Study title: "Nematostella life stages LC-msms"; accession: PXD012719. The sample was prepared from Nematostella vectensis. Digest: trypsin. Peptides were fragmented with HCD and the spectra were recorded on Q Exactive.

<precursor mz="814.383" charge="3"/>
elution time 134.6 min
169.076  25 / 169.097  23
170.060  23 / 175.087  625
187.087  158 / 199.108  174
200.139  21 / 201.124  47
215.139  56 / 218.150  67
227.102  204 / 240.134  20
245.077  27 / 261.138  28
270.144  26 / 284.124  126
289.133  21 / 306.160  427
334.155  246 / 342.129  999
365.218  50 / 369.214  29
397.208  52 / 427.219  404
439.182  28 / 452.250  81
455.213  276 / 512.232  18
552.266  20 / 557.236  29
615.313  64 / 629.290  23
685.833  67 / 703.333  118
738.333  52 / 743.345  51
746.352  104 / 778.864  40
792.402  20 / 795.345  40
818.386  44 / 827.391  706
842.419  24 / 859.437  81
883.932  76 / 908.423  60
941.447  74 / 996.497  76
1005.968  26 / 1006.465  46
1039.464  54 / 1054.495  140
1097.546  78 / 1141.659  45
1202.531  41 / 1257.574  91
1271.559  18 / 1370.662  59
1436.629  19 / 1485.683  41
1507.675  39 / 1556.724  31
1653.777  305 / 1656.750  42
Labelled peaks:
| m/z | ion |
|---|---|
| 218.150 | y2 +AK |
| 365.218 | y3 +F |
| 452.250 | y4 +S |
| 615.313 | y5 +Y |
| 746.352 | y6 +M |
| 859.437 | y7 +L |
| 996.497 | y8 +H |
| 1097.546 | y9 +T |
| 1257.574 | y10 +C[+57.0215] |
| 629.290 | y10^2+ |
| 1370.662 | y11 +L |
| 685.833 | y11^2+ |
| 1485.683 | y12 +D |
| 743.345 | y12^2+ |
| 1556.724 | y13 +A |
| 778.864 | y13^2+ |
| 1653.777 | y14 +P |
| 827.391 | y14^2+ |
| 883.932 | y15^2+ +I |
| 941.447 | y16^2+ +D |
| 1005.968 | y17^2+ +E |
| 1054.495 | y18^2+ +P |
| 703.333 | y18^3+ |
| 334.155 | b2 +FW |
| 200.139 | y2-H2O |
| 201.124 | y2-NH3 |
| 818.386 | y14-H2O^2+ |
| 306.160 | a2 |
| 169.097 | internal PA |
| 199.108 | internal PE-CO |
| 227.102 | internal PE |
| 245.077 | internal ED |
| 284.124 | internal PAD |
| 342.129 | internal PED |
| 397.208 | internal DIPA |
| 455.213 | internal PEDI |
| 512.232 | internal LC[+57.0215]TH |
| 552.266 | internal PEDIP |
| 557.236 | internal PADLC[+57.0215] |
| 1006.465 | y17^2+ isotope |
Ranking:
1) FWPEDIPADLC[+57.0215]THLMYSFAK (prob. 98%)
Modified residues: carbamidomethylation on C11
Chemical formula: C114H161N25O31S2
Calculated mass: 2440.1232 Da
Cleavages seen: 17 of 19
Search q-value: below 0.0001
Neutral mass: 2440.127 Da